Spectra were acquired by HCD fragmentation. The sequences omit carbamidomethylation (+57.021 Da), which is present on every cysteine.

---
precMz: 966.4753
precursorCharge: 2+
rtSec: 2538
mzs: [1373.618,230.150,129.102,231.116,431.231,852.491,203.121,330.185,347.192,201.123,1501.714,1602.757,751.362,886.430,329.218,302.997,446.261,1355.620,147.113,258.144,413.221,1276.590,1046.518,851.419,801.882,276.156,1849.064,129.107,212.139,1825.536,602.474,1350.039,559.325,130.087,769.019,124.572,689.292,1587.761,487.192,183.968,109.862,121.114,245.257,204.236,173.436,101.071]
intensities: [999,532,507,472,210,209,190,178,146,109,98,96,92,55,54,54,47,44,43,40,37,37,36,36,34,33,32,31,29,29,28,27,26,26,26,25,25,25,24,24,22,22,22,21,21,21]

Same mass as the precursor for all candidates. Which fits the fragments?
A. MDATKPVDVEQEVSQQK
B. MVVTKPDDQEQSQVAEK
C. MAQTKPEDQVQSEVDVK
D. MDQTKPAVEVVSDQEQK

Candidate B. Count the b and y ions that match: 1 for A, 16 for B, 1 for C and 1 for D.

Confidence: confident, 99%
What each peak is:
101.07	imm(Q)
129.10	y(1)-18
130.09	y(1)-17
147.11	y(1)
201.12	int VT
203.12	a(2)
212.14	int TK-18
230.15	int TK
231.12	b(2)
258.14	y(2)-18
276.16	y(2)
329.22	int VTK
330.19	b(3)
347.19	y(3)
413.22	b(4)-18
431.23	b(4)
446.26	y(4)
559.33	b(5)
751.36	y(13)^2
801.88	y(14)^2
851.42	y(15)^2
886.43	b(8)
1046.52	y(9)
1355.62	y(12)-18
1373.62	y(12)
1501.71	y(13)
1602.76	y(14)